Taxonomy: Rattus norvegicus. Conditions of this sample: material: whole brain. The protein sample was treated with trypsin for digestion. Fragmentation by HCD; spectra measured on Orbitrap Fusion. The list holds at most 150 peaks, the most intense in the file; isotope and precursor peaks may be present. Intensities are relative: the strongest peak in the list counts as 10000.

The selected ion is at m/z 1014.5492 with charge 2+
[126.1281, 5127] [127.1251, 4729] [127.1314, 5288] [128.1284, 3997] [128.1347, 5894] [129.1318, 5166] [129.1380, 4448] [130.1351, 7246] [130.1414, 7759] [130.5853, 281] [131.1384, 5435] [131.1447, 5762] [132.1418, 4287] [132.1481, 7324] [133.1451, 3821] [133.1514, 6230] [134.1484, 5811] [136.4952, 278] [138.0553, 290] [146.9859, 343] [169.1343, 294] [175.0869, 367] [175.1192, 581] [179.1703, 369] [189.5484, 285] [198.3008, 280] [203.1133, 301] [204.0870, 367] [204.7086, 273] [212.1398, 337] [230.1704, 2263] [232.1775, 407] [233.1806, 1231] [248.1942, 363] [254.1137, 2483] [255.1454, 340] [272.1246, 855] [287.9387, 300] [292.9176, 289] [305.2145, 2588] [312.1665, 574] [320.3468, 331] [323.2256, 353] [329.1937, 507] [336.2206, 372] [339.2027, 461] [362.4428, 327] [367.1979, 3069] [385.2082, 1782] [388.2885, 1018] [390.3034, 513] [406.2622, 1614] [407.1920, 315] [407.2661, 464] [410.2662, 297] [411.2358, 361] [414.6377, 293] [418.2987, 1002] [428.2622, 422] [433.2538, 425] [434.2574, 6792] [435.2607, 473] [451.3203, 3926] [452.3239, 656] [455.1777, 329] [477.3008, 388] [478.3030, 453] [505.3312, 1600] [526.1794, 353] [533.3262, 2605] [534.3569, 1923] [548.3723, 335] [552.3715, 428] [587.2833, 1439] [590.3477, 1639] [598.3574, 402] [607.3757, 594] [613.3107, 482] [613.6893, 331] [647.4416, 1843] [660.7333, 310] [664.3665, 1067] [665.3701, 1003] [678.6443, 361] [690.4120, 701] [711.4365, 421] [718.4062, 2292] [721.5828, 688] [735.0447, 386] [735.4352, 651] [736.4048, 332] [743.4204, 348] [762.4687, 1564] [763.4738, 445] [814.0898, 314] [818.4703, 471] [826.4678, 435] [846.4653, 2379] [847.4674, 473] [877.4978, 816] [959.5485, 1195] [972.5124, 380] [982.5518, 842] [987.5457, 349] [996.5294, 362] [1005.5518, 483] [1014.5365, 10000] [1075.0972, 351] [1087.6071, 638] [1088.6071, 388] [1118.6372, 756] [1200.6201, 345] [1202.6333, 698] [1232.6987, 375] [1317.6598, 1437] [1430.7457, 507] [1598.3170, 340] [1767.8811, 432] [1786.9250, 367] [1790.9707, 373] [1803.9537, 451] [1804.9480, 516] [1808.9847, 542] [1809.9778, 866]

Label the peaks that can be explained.
y1 +K[TMTpro]: 451.3203
y2 +M[Oxidation]: 598.3574
y3 +L: 711.4365
y4 +D: 826.4678
b1 +[TMTpro]-E: 434.2574
b2 +V: 533.3262
b3 +G: 590.3477
b4 +Q: 718.4062
b5 +Q: 846.4653
b6 +L: 959.5485
b7 +Q: 1087.6071
b8 +D: 1202.6333
b9 +D: 1317.6598
b10 +L: 1430.7457
y2-CH4SO: 534.3569
y3-CH4SO: 647.4416
y4-CH4SO: 762.4687
y5-CH4SO: 877.4978
y7-CH4SO: 1118.6372
a1: 406.2622
a2: 505.3312
a4: 690.4120
a5: 818.4703
parent-CH4SO 2+: 982.5518
parent-H2O 2+: 1005.5518
cleaved tag: 305.2145
tag reporter: 126.1281
tag reporter: 127.1251
tag reporter: 127.1314
tag reporter: 128.1284
tag reporter: 128.1347
tag reporter: 129.1318
tag reporter: 129.1380
tag reporter: 130.1351
tag reporter: 130.1414
tag reporter: 131.1384
tag reporter: 131.1447
tag reporter: 132.1418
tag reporter: 132.1481
tag reporter: 133.1451
tag reporter: 133.1514
tag reporter: 134.1484
a1 isotope: 407.2661
b1 isotope: 435.2607
y1 isotope: 452.3239
y4-CH4SO isotope: 763.4738
b5 isotope: 847.4674
b7 isotope: 1088.6071

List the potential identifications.
[TMTpro]-EVGQQLQDDLM[Oxidation]K[TMTpro]
How sure: 99%

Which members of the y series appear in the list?
y1, y2, y3 and y4.

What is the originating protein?
SLIT-ROBO Rho GTPase-activating protein 2 (Srgap2, D4A208), residues 144 to 155.

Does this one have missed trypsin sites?
The peptide contains none.

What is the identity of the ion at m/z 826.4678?
The peak at m/z 826.4678 is assigned to y4, which represents the last 4 residues (DLMK), charge 1+.